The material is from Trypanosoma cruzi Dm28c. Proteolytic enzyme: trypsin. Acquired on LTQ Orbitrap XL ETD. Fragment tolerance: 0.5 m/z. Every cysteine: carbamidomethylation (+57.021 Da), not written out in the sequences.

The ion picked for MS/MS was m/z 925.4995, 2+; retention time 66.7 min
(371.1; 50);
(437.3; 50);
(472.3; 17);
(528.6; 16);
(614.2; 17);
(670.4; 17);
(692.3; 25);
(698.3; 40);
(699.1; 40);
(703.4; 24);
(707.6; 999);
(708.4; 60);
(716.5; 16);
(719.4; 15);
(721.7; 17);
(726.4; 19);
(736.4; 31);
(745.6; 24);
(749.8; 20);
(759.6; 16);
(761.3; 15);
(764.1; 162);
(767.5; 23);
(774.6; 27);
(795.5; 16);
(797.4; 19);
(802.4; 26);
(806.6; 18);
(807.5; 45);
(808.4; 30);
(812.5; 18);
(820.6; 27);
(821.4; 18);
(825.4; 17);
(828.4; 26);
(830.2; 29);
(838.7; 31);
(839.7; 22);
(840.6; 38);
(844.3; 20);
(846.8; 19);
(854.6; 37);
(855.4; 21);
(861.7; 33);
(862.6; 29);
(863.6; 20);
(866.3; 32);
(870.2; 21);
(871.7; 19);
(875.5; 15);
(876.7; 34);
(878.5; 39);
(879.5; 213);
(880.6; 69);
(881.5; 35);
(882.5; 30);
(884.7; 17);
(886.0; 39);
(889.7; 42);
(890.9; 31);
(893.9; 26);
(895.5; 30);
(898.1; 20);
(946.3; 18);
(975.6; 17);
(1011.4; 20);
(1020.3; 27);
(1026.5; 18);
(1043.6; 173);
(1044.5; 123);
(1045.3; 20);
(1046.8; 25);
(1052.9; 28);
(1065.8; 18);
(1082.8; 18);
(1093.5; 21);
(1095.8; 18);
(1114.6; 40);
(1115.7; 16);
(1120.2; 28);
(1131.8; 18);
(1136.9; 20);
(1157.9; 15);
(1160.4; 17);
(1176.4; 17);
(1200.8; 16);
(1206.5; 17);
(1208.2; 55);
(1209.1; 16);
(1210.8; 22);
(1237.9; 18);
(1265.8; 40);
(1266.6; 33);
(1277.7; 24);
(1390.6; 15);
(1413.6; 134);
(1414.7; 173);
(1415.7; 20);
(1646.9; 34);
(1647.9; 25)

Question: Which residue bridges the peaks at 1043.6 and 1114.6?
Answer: A gap of 71.0 fits alanine (A), residue mass 71.0.

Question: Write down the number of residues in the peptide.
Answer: 19 residues in total.

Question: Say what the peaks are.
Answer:
703.4 → y7
1043.6 → y11
1114.6 → y12 +A
1413.6 → y15 +PSD
707.6 → y15++
764.1 → y16++ +L
820.6 → y17++ +L
437.3 → b4
736.4 → b7 +PSD
807.5 → b8 +A
1646.9 → b17
808.4 → b8 iso1
1044.5 → y11 iso1
1115.7 → y12 iso1
1647.9 → b17 iso1

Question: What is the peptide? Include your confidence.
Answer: (pyro)-QVLLPSDAPATATAEVVGK
Est. probability: 99%

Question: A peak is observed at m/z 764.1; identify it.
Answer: The m/z 764.1 peak is y16++, meaning the last 16 residues (LPSDAPATATAEVVGK), charge 2+.